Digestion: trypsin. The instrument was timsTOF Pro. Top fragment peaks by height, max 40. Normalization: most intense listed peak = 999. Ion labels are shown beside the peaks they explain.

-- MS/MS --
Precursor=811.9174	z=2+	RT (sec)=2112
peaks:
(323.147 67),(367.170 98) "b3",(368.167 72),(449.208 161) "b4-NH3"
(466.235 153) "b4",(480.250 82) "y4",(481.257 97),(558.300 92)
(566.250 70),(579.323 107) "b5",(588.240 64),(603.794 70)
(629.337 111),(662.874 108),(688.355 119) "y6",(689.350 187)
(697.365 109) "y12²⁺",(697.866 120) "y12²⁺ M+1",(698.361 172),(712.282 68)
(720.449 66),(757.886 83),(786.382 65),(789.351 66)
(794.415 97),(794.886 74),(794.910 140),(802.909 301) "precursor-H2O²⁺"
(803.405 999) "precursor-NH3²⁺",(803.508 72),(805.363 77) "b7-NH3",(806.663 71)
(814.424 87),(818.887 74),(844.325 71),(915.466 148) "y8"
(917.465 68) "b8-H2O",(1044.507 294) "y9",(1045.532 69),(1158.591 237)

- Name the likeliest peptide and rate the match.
  QTHVIENLHAAAYR
ID confidence: very high, 99%

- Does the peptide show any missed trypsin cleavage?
  Missed sites: 0.

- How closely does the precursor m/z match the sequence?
  Error -7.5 ppm vs. calculated m/z 811.9235.

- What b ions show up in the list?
  b3, b4 and b5.